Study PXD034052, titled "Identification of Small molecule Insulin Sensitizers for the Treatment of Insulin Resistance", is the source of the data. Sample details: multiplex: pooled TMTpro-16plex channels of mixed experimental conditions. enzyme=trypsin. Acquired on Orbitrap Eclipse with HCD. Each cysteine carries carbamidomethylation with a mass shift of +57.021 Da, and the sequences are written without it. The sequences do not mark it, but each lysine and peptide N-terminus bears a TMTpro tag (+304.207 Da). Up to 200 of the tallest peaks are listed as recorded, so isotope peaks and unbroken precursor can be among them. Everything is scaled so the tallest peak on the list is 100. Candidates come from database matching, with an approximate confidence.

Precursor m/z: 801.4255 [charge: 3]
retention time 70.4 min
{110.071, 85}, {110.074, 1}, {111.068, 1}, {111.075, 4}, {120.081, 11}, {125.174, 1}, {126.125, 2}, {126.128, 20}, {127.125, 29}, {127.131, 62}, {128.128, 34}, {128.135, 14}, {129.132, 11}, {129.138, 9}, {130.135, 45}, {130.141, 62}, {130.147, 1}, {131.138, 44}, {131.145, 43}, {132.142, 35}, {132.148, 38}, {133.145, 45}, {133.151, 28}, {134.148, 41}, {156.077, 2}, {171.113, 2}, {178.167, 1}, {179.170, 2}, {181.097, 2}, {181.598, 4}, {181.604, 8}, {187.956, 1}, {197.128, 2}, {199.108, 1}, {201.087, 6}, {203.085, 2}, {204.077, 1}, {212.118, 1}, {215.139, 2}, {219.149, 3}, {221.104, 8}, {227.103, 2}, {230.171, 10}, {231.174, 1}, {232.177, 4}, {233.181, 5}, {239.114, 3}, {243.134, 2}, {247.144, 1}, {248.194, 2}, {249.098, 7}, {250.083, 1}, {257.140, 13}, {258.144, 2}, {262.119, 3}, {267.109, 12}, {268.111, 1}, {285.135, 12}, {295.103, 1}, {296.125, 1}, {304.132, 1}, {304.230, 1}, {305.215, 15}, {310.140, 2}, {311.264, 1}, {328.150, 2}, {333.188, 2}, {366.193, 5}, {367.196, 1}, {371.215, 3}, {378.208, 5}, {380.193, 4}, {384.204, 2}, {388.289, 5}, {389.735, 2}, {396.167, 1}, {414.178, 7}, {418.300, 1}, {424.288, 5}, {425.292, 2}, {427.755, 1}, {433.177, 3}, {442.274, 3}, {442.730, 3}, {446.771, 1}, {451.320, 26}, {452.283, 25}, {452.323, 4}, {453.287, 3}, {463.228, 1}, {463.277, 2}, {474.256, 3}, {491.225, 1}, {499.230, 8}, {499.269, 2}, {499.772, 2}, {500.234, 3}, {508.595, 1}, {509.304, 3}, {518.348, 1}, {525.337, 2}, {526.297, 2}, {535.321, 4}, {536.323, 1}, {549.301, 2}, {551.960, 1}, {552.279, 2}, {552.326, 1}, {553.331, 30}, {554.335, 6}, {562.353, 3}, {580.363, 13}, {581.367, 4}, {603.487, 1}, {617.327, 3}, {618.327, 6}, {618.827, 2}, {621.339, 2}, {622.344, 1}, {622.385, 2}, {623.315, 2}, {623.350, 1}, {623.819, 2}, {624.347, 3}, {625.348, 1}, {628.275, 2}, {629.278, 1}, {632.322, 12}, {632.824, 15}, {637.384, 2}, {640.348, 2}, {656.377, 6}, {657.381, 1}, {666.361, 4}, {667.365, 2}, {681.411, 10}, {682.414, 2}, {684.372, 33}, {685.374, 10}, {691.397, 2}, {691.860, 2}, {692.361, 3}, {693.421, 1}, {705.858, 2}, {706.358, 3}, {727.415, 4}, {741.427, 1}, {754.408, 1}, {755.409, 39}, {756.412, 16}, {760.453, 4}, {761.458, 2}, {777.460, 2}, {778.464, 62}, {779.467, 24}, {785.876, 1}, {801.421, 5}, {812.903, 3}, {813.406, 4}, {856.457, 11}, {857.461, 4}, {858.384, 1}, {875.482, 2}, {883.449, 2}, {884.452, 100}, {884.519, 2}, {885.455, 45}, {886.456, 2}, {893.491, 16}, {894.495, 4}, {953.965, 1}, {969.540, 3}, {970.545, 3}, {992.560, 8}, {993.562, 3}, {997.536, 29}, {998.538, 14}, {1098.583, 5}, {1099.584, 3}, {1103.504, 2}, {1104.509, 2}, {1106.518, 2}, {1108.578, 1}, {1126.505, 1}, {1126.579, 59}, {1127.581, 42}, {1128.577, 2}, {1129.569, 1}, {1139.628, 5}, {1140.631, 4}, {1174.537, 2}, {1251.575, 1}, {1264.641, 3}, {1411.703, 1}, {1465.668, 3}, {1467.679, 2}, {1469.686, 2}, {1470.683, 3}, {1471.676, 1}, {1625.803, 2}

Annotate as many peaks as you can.
y1 = 451.320, y2 = 580.363, y3 = 681.411, y4 = 778.464, y4++ = 389.735, y5 = 893.491, y6 = 992.560, y7 = 1139.628, b1 = 452.283, b2 = 553.331, b3 = 684.372, b4 = 755.409, b5 = 884.452, b6 = 997.536, b7 = 1126.579, b8++ = 632.322, b9++ = 705.858, b11++ = 812.903, y2-H2O = 562.353, y4-H2O = 760.453, y5-H2O = 875.482, b2-H2O = 535.321, b3-H2O = 666.361, b7-H2O = 1108.578, b8-H2O++ = 623.315, a1 = 424.288, a2 = 525.337, a3 = 656.377, a4 = 727.415, a5 = 856.457, a6 = 969.540, a7 = 1098.583, p+++ = 801.421, int. PT-CO = 171.113, int. PT-H2O = 181.097, int. PT = 199.108, int. AE = 201.087, int. MA = 203.085, int. EI-CO = 215.139, int. FV-CO = 219.149, int. EH-CO = 239.114, int. EI = 243.134, int. FV = 247.144, int. EH-H2O = 249.098, int. HF-CO = 257.140, int. EH = 267.109, int. HF = 285.135, int. TMA = 304.132, int. PTE-H2O = 310.140, int. PTE = 328.150, int. IEH = 380.193, int. HFV = 384.204, int. EHF-H2O = 396.167, int. EHF = 414.178, int. TMAE = 433.177, int. HFVD = 499.230, immonium H = 110.071, immonium F = 120.081, whole tag = 305.215, tag reporter = 126.125, tag reporter = 126.128, tag reporter = 127.125, tag reporter = 127.131, tag reporter = 128.128, tag reporter = 128.135, tag reporter = 129.132, tag reporter = 129.138, tag reporter = 130.135, tag reporter = 130.141, tag reporter = 130.147, tag reporter = 131.138, tag reporter = 131.145, tag reporter = 132.142, tag reporter = 132.148, tag reporter = 133.145, tag reporter = 133.151, tag reporter = 134.148, immonium H M+1 = 111.075, int. HF-CO M+1 = 258.144, int. EH M+1 = 268.111, a1 M+1 = 425.292, y1 M+1 = 452.323, b1 M+1 = 453.287, int. HFVD M+1 = 500.234, b2-H2O M+1 = 536.323, b2 M+1 = 554.335, y2 M+1 = 581.367, b8-H2O++ M+1 = 623.819, b8++ M+1 = 632.824, a3 M+1 = 657.381, b3-H2O M+1 = 667.365, y3 M+1 = 682.414, b3 M+1 = 685.374, b9++ M+1 = 706.358, b4 M+1 = 756.412, y4-H2O M+1 = 761.458, y4 M+1 = 779.467, b11++ M+1 = 813.406, a5 M+1 = 857.461, b5 M+1 = 885.455, b5 M+2 = 886.456, y5 M+1 = 894.495, a6 M+1 = 970.545, y6 M+1 = 993.562, b6 M+1 = 998.538, a7 M+1 = 1099.584, b7 M+1 = 1127.581, b7 M+2 = 1128.577, y7 M+1 = 1140.631

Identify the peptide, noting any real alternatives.
1) FTMAEIEHFVDPTEK (confidence 99%)

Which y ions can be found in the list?
y1, y2, y3, y4, y5, y6 and y7.